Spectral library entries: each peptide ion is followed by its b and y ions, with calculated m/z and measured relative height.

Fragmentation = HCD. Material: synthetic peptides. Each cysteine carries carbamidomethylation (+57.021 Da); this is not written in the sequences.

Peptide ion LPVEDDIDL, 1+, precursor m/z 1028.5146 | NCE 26
439.255 <25> b4,
554.282 <26> b5,
669.309 <87> b6,
782.393 <79> b7,
897.420 <100> b8,
915.431 <28> y8

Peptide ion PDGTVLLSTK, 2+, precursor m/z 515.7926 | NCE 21
147.113 <10> y1,
213.087 <77> b2,
248.160 <10> y2,
270.108 <14> b3,
335.193 <35> y3,
371.156 <22> b4,
448.277 <24> y4,
470.225 <16> b5,
561.361 <44> y5,
583.309 <17> b6,
660.429 <39> y6,
696.393 <10> b7,
761.477 <12> y7,
783.425 <3> b8,
818.498 <100> y8,
884.472 <1> b9,
933.525 <84> y9

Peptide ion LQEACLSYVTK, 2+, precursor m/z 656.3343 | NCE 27
147.113 <22> y1,
242.150 <66> b2,
248.160 <11> y2,
371.193 <16> b3,
442.230 <5> b4,
510.292 <7> y4,
597.324 <17> y5,
599.792 <11> y10^2+,
710.408 <15> y6,
870.439 <28> y7,
941.476 <36> y8,
965.440 <6> b8,
1070.519 <100> y9

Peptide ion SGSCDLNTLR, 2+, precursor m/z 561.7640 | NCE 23
145.061 <11> b2,
175.119 <24> y1,
232.093 <20> b3,
288.203 <17> y2,
389.251 <31> y3,
392.123 <12> b4,
446.221 <37> y7^2+,
489.737 <100> y8^2+,
503.294 <59> y4,
507.150 <18> b5,
518.248 <20> y9^2+,
616.378 <43> y5,
620.234 <13> b6,
731.405 <83> y6,
734.277 <3> b7,
891.435 <48> y7,
978.467 <15> y8